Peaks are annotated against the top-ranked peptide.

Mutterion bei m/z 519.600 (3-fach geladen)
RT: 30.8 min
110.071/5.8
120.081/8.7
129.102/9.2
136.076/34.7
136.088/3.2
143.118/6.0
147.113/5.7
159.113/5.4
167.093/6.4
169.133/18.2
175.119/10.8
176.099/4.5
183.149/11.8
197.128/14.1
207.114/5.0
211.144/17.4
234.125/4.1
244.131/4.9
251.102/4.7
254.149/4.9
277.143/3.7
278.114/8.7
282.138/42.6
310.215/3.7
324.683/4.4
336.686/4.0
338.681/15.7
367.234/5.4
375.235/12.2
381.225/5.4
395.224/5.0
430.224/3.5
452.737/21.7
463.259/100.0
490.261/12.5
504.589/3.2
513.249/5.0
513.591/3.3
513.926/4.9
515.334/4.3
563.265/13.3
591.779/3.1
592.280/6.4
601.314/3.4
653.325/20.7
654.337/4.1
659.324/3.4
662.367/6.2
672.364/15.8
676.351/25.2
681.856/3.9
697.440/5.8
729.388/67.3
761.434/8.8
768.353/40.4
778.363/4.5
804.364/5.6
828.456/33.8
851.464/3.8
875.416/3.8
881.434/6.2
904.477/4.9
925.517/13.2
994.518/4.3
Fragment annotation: 282.138 b4++ | 768.353 y6+ | 136.076 Imm-Y | 676.351 b5+ | 452.737 b7++ | 653.325 y5+ | 338.681 b5++ | 563.265 b4+ | 490.261 y4+ | 375.235 y3+ | 175.119 y1+ | 167.093 a1+ | 881.434 y7+ | 110.071 Imm-H | 395.224 b6++ | 904.477 b7+ | 513.926 precursor-NH3+++ | 176.099 b2++ | 994.518 y8+ | 681.856 y11++ | 430.224 b3-H2O+ | 659.324 b5-NH3+ | 513.591 precursor-H2O+++ | 591.779 b9++
Rank 1: [Carbamidomethyl]-HRPDLIDYDSLR - 45% or H[Carbamidomethyl]RPDLIDYDSLR - 40%
The fragments leave the site open.
Neutral mass: 1555.778 Da

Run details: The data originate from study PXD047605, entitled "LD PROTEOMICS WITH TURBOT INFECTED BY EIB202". Sample species: Scophthalmus maximus. Sample conditions: material: liver lipid droplets; time: 48 hours post-injection; treatment: PBS injection (control). Digestion protease: trypsin. The instrument was Q Exactive HF, and the fragmentation method was HCD.